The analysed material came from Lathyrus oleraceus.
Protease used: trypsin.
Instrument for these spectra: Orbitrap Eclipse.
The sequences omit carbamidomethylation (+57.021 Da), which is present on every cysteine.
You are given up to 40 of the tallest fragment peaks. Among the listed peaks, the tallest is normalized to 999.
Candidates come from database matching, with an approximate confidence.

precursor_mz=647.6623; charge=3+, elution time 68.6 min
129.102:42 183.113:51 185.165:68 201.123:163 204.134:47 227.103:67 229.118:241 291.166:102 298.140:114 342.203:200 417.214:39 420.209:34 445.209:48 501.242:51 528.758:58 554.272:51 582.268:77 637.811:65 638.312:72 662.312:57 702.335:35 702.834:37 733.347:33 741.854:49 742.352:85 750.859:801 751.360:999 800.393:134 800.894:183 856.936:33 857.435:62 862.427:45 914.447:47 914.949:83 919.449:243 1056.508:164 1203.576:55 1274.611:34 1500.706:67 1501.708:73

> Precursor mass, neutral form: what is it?
Applying (m/z − 1.00728) × 3 yields 1939.965 Da.

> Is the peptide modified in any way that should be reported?
None.

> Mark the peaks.
204.134 is y2 | 291.166 is y3 | 420.209 is y4 | 662.312 is y6 | 862.427 is y8 | 919.449 is y9 | 1056.508 is y10 | 528.758 is y10²⁺ | 1203.576 is y11 | 1274.611 is y12 | 637.811 is y12²⁺ | 702.335 is y13²⁺ | 1500.706 is y14 | 750.859 is y14²⁺ | 800.393 is y15²⁺ | 856.936 is y16²⁺ | 914.447 is y17²⁺ | 229.118 is b2 | 342.203 is b3 | 129.102 is y1-H2O | 741.854 is y14-H2O²⁺ | 201.123 is a2 | 227.103 is int(PE) | 298.140 is int(PEA) | 445.209 is int(PEAF) | 582.268 is int(PEAFH) | 638.312 is y12²⁺ M+1 | 702.834 is y13²⁺ M+1 | 742.352 is y14-H2O²⁺ M+1 | 751.360 is y14²⁺ M+1 | 800.894 is y15²⁺ M+1 | 857.435 is y16²⁺ M+1 | 914.949 is y17²⁺ M+1 | 1501.708 is y14 M+1

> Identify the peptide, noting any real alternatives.
IDIVPEAFHGSINQESGK
Assignment confidence: 99%

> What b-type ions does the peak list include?
b2 and b3.